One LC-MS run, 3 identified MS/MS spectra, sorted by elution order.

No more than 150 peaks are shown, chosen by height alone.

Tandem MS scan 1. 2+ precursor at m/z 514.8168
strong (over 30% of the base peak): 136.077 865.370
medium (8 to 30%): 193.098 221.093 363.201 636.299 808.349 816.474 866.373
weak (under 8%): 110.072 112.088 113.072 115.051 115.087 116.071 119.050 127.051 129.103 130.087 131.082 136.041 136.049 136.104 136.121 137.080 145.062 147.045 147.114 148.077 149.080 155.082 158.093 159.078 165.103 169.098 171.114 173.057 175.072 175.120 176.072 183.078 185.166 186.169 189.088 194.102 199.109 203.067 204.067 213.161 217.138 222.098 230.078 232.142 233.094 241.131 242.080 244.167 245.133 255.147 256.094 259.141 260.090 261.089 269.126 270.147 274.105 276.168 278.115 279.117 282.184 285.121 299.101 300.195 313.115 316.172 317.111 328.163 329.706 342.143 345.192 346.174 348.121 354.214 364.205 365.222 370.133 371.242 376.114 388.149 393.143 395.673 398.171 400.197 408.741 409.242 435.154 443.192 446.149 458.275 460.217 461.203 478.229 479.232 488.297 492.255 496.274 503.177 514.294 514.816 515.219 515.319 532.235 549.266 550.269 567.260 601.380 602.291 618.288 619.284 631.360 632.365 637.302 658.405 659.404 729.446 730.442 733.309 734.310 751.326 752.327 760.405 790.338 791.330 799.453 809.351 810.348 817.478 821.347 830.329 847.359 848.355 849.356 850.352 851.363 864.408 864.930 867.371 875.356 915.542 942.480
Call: LVSAGINKAR
Estimated confidence: high, 90%
Monoisotopic mass: 1027.6138 Da
Fragment annotation: 816.474 y8, 185.166 a2, 175.120 y1, 817.478 y8 isotope, 658.405 y6, 213.161 b2, 408.741 y8 2+, 158.093 y1-NH3, 729.446 y7, 488.297 y4, 915.542 y9, 112.088 imm(R-NH3), 659.404 y6 isotope, 329.706 y6 2+, 409.242 y8 2+ isotope, 458.275 y9 2+, 799.453 y8-NH3, 601.380 y5, 186.169 a2 isotope, 365.222 y7 2+, 514.816 p 2+, 282.184 b3-H2O, 300.195 b3

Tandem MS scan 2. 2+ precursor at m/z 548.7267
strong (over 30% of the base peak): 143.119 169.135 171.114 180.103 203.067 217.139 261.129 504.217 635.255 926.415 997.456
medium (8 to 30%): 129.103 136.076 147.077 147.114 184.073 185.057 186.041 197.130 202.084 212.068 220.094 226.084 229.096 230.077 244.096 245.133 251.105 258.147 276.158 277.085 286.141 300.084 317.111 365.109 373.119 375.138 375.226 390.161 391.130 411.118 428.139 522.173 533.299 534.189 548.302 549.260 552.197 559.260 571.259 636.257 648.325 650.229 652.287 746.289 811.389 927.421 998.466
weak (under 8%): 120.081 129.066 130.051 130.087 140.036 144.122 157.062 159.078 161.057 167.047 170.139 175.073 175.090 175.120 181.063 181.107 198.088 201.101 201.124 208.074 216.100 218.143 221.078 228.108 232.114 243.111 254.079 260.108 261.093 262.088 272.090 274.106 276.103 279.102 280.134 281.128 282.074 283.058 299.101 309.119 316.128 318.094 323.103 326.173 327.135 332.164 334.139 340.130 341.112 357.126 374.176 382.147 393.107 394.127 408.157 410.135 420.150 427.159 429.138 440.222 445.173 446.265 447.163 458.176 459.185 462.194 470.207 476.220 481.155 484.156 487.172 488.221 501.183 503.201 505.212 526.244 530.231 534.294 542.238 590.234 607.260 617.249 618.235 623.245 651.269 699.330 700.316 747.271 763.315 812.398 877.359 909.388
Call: LMENM[Oxidation]QNNS
Estimated confidence: high, 85%
Lower-ranked matches: LM[Oxidation]ENMQNNS - very low, 15%
Too few site-determining ions to place the modification firmly.
Monoisotopic mass: 1095.4325 Da
Fragment annotation, assuming the first: 217.139 a2, 203.067 y2-NH3, 635.255 b5, 245.133 b2, 220.094 y2, 317.111 y3-NH3, 202.084 y2-H2O, 391.130 int ENM[Oxidation], 373.119 int ENM[Oxidation]-H2O, 571.259 b5-CH4SO, 522.173 int MENM[Oxidation], 375.138 int MEN, 746.289 b6-NH3, 636.257 b5 isotope, 618.235 b5-NH3, 763.315 b6, 357.126 int MEN-H2O, 445.173 y4-NH3, 488.221 b4, 316.128 y3-H2O, 218.143 a2 isotope, 334.139 y3, 617.249 b5-H2O, 374.176 b3, 462.194 y4, 470.207 b4-H2O, 877.359 b7, 607.260 a5

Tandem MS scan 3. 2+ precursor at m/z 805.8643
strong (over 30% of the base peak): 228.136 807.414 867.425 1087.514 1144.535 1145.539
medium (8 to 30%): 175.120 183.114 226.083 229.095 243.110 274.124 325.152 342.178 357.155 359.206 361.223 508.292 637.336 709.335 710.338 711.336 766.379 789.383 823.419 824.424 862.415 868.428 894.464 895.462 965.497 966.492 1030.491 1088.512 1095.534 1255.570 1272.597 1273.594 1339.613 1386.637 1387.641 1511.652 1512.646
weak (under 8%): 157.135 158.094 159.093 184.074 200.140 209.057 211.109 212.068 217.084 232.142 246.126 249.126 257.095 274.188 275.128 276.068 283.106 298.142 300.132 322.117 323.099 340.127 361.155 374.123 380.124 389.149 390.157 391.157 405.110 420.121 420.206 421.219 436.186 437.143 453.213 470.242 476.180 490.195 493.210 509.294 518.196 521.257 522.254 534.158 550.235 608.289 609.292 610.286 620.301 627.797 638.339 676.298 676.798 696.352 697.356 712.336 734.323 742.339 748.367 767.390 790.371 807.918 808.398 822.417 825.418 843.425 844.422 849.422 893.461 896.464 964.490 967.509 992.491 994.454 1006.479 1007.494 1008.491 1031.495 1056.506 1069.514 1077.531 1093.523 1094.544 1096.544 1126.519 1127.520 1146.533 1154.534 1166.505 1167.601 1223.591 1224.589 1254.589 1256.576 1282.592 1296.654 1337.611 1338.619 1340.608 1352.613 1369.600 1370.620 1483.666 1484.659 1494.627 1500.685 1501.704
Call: LC[Carbamidomethyl]DEEAALTSTGMGR
Estimated confidence: high, 90%
Monoisotopic mass: 1609.7076 Da
Fragment annotation: 175.120 y1, 709.335 y7, 274.124 b2, 1093.523 y11, 893.461 y9, 964.490 y10, 822.417 y8, 1338.619 y13 isotope, 246.126 a2, 389.149 b3, 608.289 y6, 1337.611 y13, 158.094 y1-NH3, 361.155 a3, 420.206 y4, 232.142 y2, 521.257 y5, 518.196 b4, 275.128 b2 isotope

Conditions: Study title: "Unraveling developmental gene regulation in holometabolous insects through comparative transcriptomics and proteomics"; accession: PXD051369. The sample material stems from Bombyx mori. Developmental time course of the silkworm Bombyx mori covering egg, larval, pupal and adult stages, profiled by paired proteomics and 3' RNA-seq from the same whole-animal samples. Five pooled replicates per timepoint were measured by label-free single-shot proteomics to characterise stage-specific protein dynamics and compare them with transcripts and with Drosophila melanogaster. Sample conditions: material: whole animal; time: egg, freshly laid (white); stage: egg. The proteins underwent trypsin digestion. Precursors were fragmented using HCD; instrument: Orbitrap Exploris 480.